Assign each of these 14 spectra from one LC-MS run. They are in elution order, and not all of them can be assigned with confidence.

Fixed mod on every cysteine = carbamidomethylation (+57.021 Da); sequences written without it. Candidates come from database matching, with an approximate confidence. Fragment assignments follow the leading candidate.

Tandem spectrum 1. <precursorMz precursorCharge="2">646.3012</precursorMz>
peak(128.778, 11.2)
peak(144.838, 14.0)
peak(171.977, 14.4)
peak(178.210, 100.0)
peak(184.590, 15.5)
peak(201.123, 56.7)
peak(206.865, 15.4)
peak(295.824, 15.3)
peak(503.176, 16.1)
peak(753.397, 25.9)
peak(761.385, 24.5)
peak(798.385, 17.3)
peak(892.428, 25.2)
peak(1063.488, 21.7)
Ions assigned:
- 761.385: y5
- 892.428: y6
- 1063.488: y8
- 201.123: a2
Match: DLGNMEENK(+114.04)K
Estimated confidence: 0.75
Not ruled out: DLGNMEENKK(+114.04) (confidence 0.15)
The peaks do not settle the modification site.

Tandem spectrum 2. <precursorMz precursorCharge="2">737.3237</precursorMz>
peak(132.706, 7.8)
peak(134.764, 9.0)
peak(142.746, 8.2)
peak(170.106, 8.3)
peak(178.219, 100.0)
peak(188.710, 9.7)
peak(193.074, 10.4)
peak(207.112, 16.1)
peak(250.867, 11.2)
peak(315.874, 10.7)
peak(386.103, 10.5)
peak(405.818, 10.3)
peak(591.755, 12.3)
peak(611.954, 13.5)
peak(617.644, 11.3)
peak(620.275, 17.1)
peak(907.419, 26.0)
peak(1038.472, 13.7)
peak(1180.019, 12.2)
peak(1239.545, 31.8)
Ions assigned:
- 907.419: y6
- 1038.472: y7
- 591.755: y9^2+
- 1239.545: y10
- 620.275: y10^2+
- 207.112: a2
Match: AYGGSMCAK(+114.04)CVR
Estimated confidence: 0.90
Modifications: a diglycine remnant of ubiquitin on K9; Theoretical neutral mass: 1472.6323 Da; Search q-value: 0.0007

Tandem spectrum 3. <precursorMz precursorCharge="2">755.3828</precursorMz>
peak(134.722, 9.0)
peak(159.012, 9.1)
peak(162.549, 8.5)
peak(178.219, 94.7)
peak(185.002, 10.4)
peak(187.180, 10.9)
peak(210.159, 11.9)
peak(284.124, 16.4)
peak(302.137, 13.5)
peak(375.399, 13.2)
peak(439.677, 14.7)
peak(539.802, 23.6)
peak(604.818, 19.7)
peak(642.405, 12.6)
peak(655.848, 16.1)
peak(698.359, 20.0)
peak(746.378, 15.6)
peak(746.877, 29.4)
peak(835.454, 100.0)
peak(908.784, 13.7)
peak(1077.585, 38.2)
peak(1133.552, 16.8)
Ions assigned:
- 835.454: y9
- 1077.585: y10
- 604.818: y11^2+
- 302.137: b3
- 284.124: b3-H2O
- 746.378: prec-H2O^2+
- 746.877: prec-NH3^2+
Match: EATMK(+114.04)GSSSASIVK
Estimated confidence: 0.60
Not ruled out: none of these (confidence 0.40)

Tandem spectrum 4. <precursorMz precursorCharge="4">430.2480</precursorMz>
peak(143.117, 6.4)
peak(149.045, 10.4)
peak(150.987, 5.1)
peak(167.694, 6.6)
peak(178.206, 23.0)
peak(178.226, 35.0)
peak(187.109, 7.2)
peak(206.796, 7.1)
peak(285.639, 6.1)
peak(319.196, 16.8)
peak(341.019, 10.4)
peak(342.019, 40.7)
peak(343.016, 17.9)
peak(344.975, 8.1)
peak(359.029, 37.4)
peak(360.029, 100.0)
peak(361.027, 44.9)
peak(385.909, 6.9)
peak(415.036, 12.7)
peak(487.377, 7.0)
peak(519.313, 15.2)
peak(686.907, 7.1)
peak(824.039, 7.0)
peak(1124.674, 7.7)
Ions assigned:
- 319.196: y3
- 519.313: y5
Match: EK(+114.04)EKVSTAVLSITAK
Estimated confidence: 0.30
Not ruled out: EKEK(+114.04)VSTAVLSITAK (confidence 0.25); none of these (confidence 0.45)
The peaks do not settle the modification site.

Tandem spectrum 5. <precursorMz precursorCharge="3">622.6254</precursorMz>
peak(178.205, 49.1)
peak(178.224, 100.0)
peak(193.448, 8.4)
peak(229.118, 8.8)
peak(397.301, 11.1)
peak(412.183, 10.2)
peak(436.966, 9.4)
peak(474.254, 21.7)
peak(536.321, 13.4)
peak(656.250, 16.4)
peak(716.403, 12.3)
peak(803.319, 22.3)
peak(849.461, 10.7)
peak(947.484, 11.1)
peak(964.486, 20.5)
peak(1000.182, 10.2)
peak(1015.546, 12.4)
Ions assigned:
- 536.321: y3
- 849.461: y7
- 964.486: y8
- 656.250: b6
- 803.319: b7
Match: HDAATCFVDAGNAFK(+114.04)K
Estimated confidence: 0.90
Modifications: a diglycine remnant of ubiquitin on K15; Theoretical neutral mass: 1864.8526 Da; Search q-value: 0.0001

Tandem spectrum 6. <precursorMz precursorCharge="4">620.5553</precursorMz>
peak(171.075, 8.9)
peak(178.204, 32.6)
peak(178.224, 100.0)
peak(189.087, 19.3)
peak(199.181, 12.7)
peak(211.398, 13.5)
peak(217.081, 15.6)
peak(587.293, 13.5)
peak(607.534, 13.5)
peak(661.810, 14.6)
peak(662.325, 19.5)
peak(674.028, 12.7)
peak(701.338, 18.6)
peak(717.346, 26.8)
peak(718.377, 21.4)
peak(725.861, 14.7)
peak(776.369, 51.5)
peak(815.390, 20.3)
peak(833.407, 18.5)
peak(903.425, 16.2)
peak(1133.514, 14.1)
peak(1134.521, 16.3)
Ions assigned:
- 718.377: y6
- 661.810: y11^2+
- 776.369: y13^2+
- 674.028: y16^3+
- 217.081: b2
- 815.390: b6
- 701.338: y6-NH3
- 587.293: y10-H2O^2+
- 717.346: y12-NH3^2+
- 189.087: a2
Match: SENEK(+114.04)LLTQMESEKENLQSK
Estimated confidence: 0.90
Modifications: a diglycine remnant of ubiquitin on K5; Theoretical neutral mass: 2478.1908 Da; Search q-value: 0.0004

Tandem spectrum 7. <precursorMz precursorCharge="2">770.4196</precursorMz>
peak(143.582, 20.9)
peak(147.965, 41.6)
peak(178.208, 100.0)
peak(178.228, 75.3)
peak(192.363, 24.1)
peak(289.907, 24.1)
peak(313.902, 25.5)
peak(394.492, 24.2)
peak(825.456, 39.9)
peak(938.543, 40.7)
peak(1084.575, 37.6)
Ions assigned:
- 825.456: y7
- 938.543: y8
Match: MDK(+114.04)LLGELHTLR
Estimated confidence: 0.60
Not ruled out: none of these (confidence 0.40)

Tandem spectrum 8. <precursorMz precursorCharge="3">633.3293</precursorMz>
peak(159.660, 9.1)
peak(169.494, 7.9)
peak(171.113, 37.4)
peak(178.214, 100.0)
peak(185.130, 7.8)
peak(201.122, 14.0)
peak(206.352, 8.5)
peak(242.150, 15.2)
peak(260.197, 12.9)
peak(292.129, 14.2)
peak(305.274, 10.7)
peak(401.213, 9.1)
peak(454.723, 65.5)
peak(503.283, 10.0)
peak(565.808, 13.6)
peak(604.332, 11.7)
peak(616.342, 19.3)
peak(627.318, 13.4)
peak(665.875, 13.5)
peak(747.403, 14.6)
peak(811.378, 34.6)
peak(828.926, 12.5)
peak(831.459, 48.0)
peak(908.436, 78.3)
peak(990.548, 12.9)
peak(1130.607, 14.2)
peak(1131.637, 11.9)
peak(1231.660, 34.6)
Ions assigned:
- 811.378: y7
- 908.436: y8
- 454.723: y8^2+
- 185.130: b2
- 990.548: b8
- 401.213: b6-NH3^2+
- 627.318: prec-H2O^3+
Match: IAK(+114.04)MLFATPPSSTYEK
Estimated confidence: 0.60
Not ruled out: none of these (confidence 0.40)

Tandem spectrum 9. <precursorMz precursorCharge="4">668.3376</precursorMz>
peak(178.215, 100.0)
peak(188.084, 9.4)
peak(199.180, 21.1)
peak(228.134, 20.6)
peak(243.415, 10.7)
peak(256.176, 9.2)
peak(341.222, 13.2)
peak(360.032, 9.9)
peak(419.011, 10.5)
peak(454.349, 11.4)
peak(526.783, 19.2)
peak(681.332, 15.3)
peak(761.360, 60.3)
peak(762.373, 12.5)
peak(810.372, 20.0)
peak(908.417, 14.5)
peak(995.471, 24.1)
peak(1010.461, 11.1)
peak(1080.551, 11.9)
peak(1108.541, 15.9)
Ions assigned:
- 1108.541: y20^2+
- 228.134: b2
- 341.222: b3
- 761.360: b21^3+
Match: QVLNTQGQK(+114.04)TSGQHM(+15.99)IQGAGSLEK
Estimated confidence: 0.50
Not ruled out: QVLNTQGQKTSGQHM(+15.99)IQGAGSLEK(+114.04) (confidence 0.10); none of these (confidence 0.40)
The peaks do not settle the modification site.

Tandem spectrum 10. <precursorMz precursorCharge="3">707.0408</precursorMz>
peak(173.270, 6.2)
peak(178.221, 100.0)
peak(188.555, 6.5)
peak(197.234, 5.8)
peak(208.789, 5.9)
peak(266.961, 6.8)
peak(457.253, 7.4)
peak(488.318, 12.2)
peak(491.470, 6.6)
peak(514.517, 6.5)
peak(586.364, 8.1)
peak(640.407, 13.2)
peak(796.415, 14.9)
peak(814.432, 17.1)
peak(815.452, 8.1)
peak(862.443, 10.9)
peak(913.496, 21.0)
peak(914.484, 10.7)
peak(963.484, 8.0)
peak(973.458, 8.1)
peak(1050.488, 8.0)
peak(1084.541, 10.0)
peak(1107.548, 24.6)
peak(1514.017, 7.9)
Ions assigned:
- 488.318: y3
- 862.443: y6
- 963.484: y7
- 1107.548: y9
- 814.432: b7
- 913.496: b8
- 457.253: b8^2+
- 796.415: b7-H2O
Match: MLHFLTAVVGSTCDVK(+114.04)VK
Estimated confidence: 0.85
Not ruled out: none of these (confidence 0.15)
Modifications: a diglycine remnant of ubiquitin on K16; Theoretical neutral mass: 2118.0966 Da; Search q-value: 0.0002

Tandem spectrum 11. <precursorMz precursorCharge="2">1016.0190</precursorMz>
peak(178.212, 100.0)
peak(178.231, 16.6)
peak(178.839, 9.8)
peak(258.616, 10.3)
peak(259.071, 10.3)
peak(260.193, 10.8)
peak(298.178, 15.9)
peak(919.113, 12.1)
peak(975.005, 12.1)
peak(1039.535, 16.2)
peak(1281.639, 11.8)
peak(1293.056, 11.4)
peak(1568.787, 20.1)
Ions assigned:
- 260.193: y2
- 1039.535: y9
- 1568.787: y13
- 298.178: b3-H2O
Match: TTIFTDAK(+114.04)ESSTVFELK
Estimated confidence: 0.60
Not ruled out: none of these (confidence 0.40)

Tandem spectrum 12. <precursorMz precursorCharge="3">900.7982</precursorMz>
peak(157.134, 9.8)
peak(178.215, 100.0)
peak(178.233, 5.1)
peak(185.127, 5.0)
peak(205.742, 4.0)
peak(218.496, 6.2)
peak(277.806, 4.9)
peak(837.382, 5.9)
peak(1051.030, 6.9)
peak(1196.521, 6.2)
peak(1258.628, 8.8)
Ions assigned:
- 1051.030: y19^2+
- 1258.628: y24^2+
- 185.127: b2
- 157.134: a2
Match: AIADTGANVVVTGGK(+114.04)VADMALHYANK
Estimated confidence: 0.55
Not ruled out: none of these (confidence 0.45)

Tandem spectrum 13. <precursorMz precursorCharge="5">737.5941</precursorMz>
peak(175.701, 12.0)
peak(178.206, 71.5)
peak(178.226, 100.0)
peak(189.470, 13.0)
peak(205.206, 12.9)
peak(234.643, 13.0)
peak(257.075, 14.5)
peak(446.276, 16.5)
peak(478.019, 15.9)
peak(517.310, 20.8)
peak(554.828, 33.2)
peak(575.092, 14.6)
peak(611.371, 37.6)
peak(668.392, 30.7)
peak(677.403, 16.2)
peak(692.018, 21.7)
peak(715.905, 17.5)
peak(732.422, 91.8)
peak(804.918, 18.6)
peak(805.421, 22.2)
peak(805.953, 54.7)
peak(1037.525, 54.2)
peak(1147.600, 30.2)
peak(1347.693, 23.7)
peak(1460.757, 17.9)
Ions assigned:
- 446.276: y4
- 517.310: y5
- 1147.600: y9
- 1037.525: y17^2+
- 692.018: y17^3+
- 554.828: b10^2+
- 611.371: b11^2+
- 668.392: b12^2+
- 732.422: b13^2+
- 805.953: b14^2+
Match: KLSQERPGVLLNQFPCENLLTVK(+114.04)DCLASIAR
Estimated confidence: 0.90
Modifications: a diglycine remnant of ubiquitin on K23; Theoretical neutral mass: 3682.9287 Da; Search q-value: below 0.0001

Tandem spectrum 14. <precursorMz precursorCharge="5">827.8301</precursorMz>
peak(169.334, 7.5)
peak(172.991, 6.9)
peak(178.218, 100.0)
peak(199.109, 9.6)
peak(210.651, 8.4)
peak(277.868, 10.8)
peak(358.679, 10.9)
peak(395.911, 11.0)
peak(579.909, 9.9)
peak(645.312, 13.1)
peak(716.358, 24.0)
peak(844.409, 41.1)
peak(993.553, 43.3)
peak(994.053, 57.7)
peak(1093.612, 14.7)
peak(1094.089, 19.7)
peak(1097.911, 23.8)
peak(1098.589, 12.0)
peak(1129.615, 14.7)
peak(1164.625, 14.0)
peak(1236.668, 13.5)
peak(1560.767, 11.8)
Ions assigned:
- 993.553: y15^2+
- 1164.625: y19^2+
- 1097.911: y30^3+
- 645.312: b6
- 716.358: b7
- 358.679: b7^2+
- 844.409: b8
- 994.053: y15^2+ M+1
Match: RCGTLGAQPDGEPAALAAAAAAEPPFYK(+114.04)DVWQVIVKPR
Estimated confidence: 0.50
Not ruled out: RCGTLGAQPDGEPAALAAAAAAEPPFYKDVWQVIVK(+114.04)PR (confidence 0.05); none of these (confidence 0.45)
The peaks do not settle the modification site.

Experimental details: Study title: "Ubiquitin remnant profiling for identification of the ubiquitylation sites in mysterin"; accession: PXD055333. Derived from Homo sapiens. Sample conditions: strain: HEK293T; material: cells; extract: K-ε-GG ubiquitin remnant peptide enrichment. For digestion, trypsin was used. Fragment spectra were generated by HCD and measured on Orbitrap Fusion Lumos.